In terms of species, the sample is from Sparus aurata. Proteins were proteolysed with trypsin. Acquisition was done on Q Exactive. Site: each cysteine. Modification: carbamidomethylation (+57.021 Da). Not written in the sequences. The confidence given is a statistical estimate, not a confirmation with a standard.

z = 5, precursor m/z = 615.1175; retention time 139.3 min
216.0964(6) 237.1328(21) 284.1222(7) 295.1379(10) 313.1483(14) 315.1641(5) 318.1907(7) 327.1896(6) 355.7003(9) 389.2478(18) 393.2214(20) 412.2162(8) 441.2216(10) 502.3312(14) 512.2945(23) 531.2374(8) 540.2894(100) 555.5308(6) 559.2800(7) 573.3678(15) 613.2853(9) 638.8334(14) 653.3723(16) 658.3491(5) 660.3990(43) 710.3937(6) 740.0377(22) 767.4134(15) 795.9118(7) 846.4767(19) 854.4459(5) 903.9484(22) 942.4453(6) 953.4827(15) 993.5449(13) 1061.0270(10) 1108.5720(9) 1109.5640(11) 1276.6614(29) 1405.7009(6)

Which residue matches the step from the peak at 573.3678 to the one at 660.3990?
Here the gap is 87.0312, a match for serine (S) with its residue mass of 87.0320.

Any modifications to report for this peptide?
No modification to report.

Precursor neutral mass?
The m/z less the proton mass (1.00728), all multiplied by 5, is 3070.551 Da.

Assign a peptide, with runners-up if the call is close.
HVVGFLGGSPSQVSEGKEPADFWSALGGKK 0.99

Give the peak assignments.
b5 540.2894
y7 660.3990
y12 1276.6614
a5 512.2945
y21^3+ 740.0377
y17^2+ 903.9484
b2 237.1328
b4 393.2214
y8 846.4767
y4 389.2478
b6 653.3723
b8 767.4134
y18^2+ 953.4827
y6 573.3678
int(PSQ) 313.1483
y12^2+ 638.8334
y5 502.3312
y9 993.5449
y20^2+ 1061.0270
int(PSQ-18) 295.1379
y10 1108.5720
b7^2+ 355.7003
int(PSQV) 412.2162
int(PAD) 284.1222
y15^2+ 795.9118
b3-18 318.1907
b6^2+ 327.1896
int(SQ) 216.0964
y13 1405.7009
b7 710.3937
int(SQV) 315.1641
b9 854.4459